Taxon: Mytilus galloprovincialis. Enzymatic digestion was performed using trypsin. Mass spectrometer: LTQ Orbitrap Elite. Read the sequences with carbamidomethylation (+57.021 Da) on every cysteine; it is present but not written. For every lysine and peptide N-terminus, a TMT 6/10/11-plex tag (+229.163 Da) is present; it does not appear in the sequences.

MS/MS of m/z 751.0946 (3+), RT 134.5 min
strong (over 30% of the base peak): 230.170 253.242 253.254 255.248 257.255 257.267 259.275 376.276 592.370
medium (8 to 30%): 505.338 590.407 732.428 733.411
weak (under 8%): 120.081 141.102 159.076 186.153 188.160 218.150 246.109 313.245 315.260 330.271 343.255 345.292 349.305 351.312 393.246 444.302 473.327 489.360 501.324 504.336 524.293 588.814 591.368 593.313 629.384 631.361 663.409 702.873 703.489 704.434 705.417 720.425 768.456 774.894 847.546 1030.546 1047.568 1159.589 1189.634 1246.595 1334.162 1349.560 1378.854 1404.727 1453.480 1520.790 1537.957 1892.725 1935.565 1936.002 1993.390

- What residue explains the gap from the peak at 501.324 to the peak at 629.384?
  Gap 128.060: glutamine (Q), residue mass 128.059.

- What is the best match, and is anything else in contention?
  LTGQRFDELDGSLTLK, probability 99%

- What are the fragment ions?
  230.17 = tag ion, 376.28 = y1, 590.41 = y3, 1404.73 = b10, 489.36 = y2, 847.55 = y6, 702.87 = b10²⁺, 120.08 = imm(F), 315.26 = a1, 524.29 = b7²⁺, 343.26 = b1, 629.38 = b4, 768.46 = b5-NH3, 393.25 = b5²⁺, 774.89 = b12²⁺, 1030.55 = b7-NH3, 1159.59 = b8-NH3, 703.49 = y4, 473.33 = a3, 588.81 = b8²⁺, 501.32 = b3, 444.30 = b2

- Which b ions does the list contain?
  b1, b2, b3, b4, b5, b7, b8, b10 and b12.

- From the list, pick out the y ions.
  y1, y2, y3, y4 and y6.

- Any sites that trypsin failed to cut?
  It contains 1, located after R5.

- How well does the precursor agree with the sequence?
  Since the calculated m/z is 751.0948, the error works out to -0.3 ppm.